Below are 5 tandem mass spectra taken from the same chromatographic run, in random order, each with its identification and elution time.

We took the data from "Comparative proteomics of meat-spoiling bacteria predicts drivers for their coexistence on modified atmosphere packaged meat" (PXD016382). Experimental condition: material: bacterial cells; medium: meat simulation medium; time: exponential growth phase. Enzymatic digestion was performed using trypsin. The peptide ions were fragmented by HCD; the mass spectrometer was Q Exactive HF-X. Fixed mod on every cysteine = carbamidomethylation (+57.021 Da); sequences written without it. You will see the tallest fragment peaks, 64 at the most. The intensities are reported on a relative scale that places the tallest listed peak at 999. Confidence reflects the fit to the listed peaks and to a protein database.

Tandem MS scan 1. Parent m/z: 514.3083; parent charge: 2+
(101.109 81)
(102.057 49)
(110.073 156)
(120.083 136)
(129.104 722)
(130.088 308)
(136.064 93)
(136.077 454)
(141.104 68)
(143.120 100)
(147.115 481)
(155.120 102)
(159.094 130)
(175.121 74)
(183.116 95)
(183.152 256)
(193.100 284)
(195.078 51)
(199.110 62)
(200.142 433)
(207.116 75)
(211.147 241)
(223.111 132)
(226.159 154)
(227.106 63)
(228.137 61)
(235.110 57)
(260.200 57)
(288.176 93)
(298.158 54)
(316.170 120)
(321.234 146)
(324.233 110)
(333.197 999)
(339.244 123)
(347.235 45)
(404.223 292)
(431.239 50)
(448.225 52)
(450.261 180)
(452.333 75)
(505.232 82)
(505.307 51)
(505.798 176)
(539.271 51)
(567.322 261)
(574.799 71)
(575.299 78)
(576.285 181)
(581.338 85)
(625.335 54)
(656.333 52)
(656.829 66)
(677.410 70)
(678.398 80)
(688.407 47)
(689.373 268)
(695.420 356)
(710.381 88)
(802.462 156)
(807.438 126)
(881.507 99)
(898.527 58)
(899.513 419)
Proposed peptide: KPIIAGN(deam)WK
Confidence in the match: 99%
Peak assignments: 101.109 (a(1)), 129.104 (y(1)-H2O), 130.088 (y(1)-NH3), 147.115 (y(1)), 159.094 (imm W), 183.152 (internal PI-CO), 211.147 (internal PI), 226.159 (b(2)), 316.170 (y(2)-NH3), 321.234 (b(3)-H2O), 324.233 (internal PII), 333.197 (y(2)), 339.244 (b(3)), 448.225 (y(3)), 450.261 (y(8)^2), 452.333 (b(4)), 505.307 (parent-H2O^2), 505.798 (parent-NH3^2), 567.322 (internal PIIAGN(deam)), 576.285 (y(5)), 677.410 (b(7)-H2O), 678.398 (b(7)-NH3), 689.373 (y(6)), 695.420 (b(7)), 802.462 (y(7)), 881.507 (b(8)), 899.513 (y(8))
Recorded at 39.3 min

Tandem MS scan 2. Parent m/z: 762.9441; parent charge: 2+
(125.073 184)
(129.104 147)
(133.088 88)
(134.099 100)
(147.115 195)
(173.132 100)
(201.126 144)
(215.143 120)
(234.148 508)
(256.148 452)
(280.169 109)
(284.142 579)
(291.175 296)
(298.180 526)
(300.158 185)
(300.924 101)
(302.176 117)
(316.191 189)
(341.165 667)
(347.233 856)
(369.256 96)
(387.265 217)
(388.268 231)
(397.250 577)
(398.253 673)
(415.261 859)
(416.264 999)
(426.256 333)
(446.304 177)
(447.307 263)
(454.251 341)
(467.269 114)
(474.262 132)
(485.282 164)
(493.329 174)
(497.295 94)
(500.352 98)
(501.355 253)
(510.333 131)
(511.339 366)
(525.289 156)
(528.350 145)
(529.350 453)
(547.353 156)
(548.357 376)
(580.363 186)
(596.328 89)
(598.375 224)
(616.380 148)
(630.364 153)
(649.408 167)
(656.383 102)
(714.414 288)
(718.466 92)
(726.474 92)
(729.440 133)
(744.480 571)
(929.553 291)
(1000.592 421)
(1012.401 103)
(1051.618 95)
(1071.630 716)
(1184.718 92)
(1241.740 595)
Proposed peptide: PWGIAASLVRPTEK
Confidence in the match: 99%
Peak assignments: 129.104 (y(1)-H2O), 147.115 (y(1)), 256.148 (a(2)), 284.142 (b(2)), 341.165 (b(3)), 426.256 (a(4)), 454.251 (b(4)), 474.262 (y(4)), 497.295 (a(5)), 525.289 (b(5)), 596.328 (b(6)), 630.364 (y(5)), 714.414 (y(13)^2), 729.440 (y(6)), 929.553 (y(8)), 1000.592 (y(9)), 1051.618 (b(10)), 1071.630 (y(10)), 1184.718 (y(11)), 1241.740 (y(12))
Recorded at 59.9 min

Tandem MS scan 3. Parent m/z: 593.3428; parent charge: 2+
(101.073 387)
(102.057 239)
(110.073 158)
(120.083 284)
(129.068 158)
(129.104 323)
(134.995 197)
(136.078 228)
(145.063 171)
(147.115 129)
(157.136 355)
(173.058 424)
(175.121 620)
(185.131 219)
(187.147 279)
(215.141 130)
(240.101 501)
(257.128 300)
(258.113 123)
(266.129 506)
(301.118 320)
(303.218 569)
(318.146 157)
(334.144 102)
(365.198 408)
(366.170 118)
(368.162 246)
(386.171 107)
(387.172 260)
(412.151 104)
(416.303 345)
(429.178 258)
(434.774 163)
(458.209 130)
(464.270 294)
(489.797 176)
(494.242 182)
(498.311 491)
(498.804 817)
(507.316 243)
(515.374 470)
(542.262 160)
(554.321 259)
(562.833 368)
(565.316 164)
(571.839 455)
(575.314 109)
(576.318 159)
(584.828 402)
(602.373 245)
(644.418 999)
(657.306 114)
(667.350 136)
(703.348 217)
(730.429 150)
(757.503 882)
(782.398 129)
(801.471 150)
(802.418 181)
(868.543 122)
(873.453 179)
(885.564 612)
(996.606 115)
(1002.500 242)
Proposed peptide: (carb)-EQQLEVIKR
Confidence in the match: 90%
Peak assignments: 101.073 (imm Q), 102.057 (imm E), 145.063 (a(1)), 173.058 (b(1)), 175.121 (y(1)), 257.128 (internal QQ), 301.118 (b(2)), 303.218 (y(2)), 412.151 (b(3)-NH3), 416.303 (y(3)), 429.178 (b(3)), 434.774 (y(7)-NH3^2), 498.311 (y(8)-H2O^2), 498.804 (y(8)-NH3^2), 507.316 (y(8)^2), 515.374 (y(4)), 542.262 (b(4)), 584.828 (parent-NH3^2), 644.418 (y(5)), 757.503 (y(6)), 868.543 (y(7)-NH3), 885.564 (y(7)), 996.606 (y(8)-NH3)
Recorded at 39.8 min

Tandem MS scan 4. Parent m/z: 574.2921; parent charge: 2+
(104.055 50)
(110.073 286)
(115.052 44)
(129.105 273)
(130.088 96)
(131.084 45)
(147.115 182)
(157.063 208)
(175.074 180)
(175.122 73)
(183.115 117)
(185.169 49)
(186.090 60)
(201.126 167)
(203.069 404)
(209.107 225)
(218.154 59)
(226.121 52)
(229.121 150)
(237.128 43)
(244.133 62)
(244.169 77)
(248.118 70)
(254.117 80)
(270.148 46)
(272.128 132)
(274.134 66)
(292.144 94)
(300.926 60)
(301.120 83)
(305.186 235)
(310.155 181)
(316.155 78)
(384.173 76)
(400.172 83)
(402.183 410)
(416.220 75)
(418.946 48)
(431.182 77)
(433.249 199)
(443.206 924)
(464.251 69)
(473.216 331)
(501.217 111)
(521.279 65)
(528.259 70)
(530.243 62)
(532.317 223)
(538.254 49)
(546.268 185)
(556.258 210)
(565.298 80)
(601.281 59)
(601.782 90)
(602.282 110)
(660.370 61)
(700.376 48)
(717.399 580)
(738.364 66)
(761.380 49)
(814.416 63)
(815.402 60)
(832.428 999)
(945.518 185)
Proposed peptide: SDIN(deam)GQVQSAK
Confidence in the match: 99%
Peak assignments: 129.105 (y(1)-H2O), 130.088 (y(1)-NH3), 147.115 (y(1)), 175.074 (a(2)), 186.090 (internal GQ), 201.126 (y(2)-NH3), 203.069 (b(2)), 218.154 (y(2)), 229.121 (internal DI), 301.120 (internal N(deam)GQ), 305.186 (y(3)), 316.155 (b(3)), 416.220 (y(4)-NH3), 431.182 (b(4)), 433.249 (y(4)), 464.251 (y(9)-H2O^2), 532.317 (y(5)), 660.370 (y(6)), 700.376 (y(7)-NH3), 717.399 (y(7)), 814.416 (y(8)-H2O), 815.402 (y(8)-NH3), 832.428 (y(8)), 945.518 (y(9))
Recorded at 27.3 min

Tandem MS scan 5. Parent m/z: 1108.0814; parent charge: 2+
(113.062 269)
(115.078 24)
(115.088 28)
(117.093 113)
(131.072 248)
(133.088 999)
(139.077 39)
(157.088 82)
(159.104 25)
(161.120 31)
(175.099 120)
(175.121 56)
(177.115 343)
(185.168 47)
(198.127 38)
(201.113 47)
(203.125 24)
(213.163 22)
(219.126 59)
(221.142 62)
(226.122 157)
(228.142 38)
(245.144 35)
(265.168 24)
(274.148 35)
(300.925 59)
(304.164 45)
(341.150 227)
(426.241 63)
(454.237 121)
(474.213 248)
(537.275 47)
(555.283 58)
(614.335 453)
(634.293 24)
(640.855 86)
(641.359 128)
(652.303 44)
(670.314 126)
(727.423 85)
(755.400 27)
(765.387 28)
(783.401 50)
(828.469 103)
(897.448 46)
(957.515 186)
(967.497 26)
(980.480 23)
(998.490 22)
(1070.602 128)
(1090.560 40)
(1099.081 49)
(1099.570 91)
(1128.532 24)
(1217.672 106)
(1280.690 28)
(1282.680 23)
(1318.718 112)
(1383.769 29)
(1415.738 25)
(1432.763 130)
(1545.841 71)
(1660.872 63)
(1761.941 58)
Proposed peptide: PQDLTDLNTFIETLPNVER
Confidence in the match: 99%
Peak assignments: 175.121 (y(1)), 198.127 (a(2)), 226.122 (b(2)), 304.164 (y(2)), 341.150 (b(3)), 426.241 (a(4)), 454.237 (b(4)), 537.275 (b(5)-H2O), 555.283 (b(5)), 614.335 (y(5)), 652.303 (b(6)-H2O), 670.314 (b(6)), 727.423 (y(6)), 755.400 (a(7)), 765.387 (b(7)-H2O), 783.401 (b(7)), 828.469 (y(7)), 897.448 (b(8)), 957.515 (y(8)), 980.480 (b(9)-H2O), 998.490 (b(9)), 1070.602 (y(9)), 1099.081 (parent-H2O^2), 1099.570 (parent-NH3^2), 1128.532 (b(10)-NH3), 1217.672 (y(10)), 1318.718 (y(11)), 1415.738 (y(12)-NH3), 1432.763 (y(12)), 1545.841 (y(13)), 1660.872 (y(14)), 1761.941 (y(15))
Recorded at 62.9 min